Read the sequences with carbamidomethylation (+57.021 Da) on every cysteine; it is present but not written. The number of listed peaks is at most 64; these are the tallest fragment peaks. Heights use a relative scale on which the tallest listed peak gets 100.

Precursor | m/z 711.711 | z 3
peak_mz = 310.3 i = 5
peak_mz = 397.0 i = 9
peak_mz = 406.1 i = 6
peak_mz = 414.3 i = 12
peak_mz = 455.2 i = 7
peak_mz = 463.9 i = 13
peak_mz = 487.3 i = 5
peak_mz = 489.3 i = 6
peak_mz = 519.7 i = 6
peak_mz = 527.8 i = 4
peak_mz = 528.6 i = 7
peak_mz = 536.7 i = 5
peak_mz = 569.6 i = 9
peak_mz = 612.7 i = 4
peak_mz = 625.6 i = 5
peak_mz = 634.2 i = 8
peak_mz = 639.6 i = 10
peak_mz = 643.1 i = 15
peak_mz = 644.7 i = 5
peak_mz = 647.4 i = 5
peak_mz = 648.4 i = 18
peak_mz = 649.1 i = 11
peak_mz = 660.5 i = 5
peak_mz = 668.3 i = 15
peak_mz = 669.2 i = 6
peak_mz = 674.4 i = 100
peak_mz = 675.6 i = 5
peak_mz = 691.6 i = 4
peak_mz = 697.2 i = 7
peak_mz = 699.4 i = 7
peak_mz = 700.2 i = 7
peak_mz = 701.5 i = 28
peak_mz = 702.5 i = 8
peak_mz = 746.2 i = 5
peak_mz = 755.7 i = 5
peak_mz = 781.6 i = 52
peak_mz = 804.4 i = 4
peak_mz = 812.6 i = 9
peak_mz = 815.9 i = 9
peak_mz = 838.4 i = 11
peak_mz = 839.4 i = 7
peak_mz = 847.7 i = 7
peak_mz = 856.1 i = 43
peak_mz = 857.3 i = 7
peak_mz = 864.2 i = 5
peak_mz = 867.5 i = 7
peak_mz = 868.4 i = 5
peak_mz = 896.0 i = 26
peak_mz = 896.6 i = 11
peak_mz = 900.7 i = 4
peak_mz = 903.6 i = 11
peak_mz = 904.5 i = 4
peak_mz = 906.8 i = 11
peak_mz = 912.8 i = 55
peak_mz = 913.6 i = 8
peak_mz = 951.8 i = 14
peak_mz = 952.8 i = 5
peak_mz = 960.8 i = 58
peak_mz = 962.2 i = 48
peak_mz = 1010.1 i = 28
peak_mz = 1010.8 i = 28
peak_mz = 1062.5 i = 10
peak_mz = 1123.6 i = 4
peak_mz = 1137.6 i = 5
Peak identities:
* 489.3 = y(4)
* 701.5 = y(6)
* 903.6 = y(8)
* 1137.6 = y(10)
* 569.6 = y(10)²⁺
* 648.4 = y(12)²⁺
* 755.7 = y(14)²⁺
* 812.6 = y(15)²⁺
* 856.1 = y(16)²⁺
* 912.8 = y(17)²⁺
* 962.2 = y(18)²⁺
* 1010.8 = y(19)²⁺
* 674.4 = y(19)³⁺
* 310.3 = b(3)
* 838.4 = b(8)
* 639.6 = y(12)-H2O²⁺
* 702.5 = y(6) 13C
* 839.4 = b(8) 13C
* 904.5 = y(8) 13C
Possible peptides:
1) IPVISNVDASPHSDPDTIKK, 99%
PTMs: none; Molecular formula: C93H153N25O32; Theoretical neutral mass: 2132.1113 Da; Matched intensity: 47%; Bonds covered: 11 of 19; Measured neutral mass: 2132.111 Da; Stretches of unproven order: V7-D8, A9-S10, P11-H12, S13-D14, P15-D16, T17-K20

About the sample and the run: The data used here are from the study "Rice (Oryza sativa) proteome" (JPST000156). Sample species: Oryza sativa. Sample conditions: material: undifferentiated cultured cells; extract: tryptic digest. enzyme=trypsin. The instrument in this experiment was LTQ Orbitrap. MS2 resolution: low (0.5 m/z tolerance).